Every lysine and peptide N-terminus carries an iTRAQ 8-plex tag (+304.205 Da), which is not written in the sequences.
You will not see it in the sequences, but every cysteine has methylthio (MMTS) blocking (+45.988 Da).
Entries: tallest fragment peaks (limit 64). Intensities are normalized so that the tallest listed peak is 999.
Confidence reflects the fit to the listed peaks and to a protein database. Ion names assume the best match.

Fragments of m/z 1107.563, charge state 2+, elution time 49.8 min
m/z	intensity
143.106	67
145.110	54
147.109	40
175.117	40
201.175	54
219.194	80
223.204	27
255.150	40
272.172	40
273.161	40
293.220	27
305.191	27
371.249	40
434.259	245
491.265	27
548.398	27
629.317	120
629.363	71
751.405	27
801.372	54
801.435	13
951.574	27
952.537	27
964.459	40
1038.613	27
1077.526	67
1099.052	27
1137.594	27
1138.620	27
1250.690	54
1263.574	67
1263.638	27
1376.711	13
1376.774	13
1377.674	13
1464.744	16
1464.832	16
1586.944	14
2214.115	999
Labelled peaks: y_1 at 175.117, y_2-NH3 at 255.150, y_2 at 272.172, b_1 at 434.259, y_5 at 629.317, b_4 at 751.405, y_7 at 801.372, y_9 at 1077.526, precursor-NH3++ at 1099.052, b_8 at 1137.594, b_9 at 1250.690, y_11 at 1263.638, y_12 at 1376.711, precursor at 2214.115
Sequence: EGPYSISVLYGDEEVPR
Posterior probability: 99%
Next best: n/a
Elemental formula: C92[13C]7H152N23[15N]O33
Calculated monoisotopic mass: 2213.1159 Da
Bonds covered: 10 of 16
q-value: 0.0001
Organism: Homo sapiens
Observed mass: 2213.111 Da
Residues whose order the peaks leave open: G2-Y4, S7-V8, G11-D12, E13-V15

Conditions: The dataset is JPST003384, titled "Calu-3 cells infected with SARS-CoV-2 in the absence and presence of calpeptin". The sample comes from Homo sapiens. The digestion used trypsin. These spectra were measured on TripleTOF 5600.